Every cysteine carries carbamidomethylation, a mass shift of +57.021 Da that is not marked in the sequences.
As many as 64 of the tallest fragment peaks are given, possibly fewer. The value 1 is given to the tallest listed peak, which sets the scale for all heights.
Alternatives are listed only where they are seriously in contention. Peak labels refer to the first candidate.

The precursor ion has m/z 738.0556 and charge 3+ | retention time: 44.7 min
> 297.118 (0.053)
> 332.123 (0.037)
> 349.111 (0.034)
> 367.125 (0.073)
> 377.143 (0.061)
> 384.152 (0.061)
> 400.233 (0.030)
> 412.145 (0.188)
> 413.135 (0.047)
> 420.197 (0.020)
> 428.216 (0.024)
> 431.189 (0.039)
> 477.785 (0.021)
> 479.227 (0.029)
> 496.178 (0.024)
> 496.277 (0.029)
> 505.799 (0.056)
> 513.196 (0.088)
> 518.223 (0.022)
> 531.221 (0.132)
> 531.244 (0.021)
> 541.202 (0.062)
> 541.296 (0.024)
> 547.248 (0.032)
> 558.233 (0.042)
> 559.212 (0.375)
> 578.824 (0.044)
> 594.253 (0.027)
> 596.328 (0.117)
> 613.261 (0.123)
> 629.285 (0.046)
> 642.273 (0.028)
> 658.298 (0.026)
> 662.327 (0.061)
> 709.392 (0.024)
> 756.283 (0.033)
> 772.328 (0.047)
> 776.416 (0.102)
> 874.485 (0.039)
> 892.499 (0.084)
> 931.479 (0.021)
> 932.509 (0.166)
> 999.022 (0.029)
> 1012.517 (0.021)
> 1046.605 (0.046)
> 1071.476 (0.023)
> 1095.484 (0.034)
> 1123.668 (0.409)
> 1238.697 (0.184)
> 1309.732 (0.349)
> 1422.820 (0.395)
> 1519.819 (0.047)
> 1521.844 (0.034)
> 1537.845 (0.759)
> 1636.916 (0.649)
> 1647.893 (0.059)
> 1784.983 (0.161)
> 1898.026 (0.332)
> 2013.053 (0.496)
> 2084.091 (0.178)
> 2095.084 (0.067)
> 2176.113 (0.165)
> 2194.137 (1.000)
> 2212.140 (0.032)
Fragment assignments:
1537.845 y14
1636.916 y15
2013.053 y18
1123.668 y10
1422.820 y13
559.212 b5-NH3
1309.732 y12
1898.026 y17
412.145 b4-NH3
1238.697 y11
2084.091 y19
596.328 y5-NH3
892.499 y16++
377.143 int DNF
505.799 y9++
297.118 b3-H2O
772.328 b7-H2O
558.233 b5-H2O
2212.140 prec
400.233 y3
1071.476 b10-H2O
Best match: QADNFVDLADLGNIIGRPQR, firm
Monoisotopic mass: 2211.1396 Da; Precursor error: +2.4 ppm; Explained intensity: 60%; Bonds covered: 12 of 19; Species: Caulobacter vibrioides; Observed mass: 2211.145 Da

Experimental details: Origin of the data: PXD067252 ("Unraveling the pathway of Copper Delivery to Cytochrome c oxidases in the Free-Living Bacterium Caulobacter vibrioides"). The sample comes from Caulobacter vibrioides NA1000. Sample conditions: strain: NA1000; material: whole cells. Protein cleavage by trypsin. MS instrument: timsTOF Pro.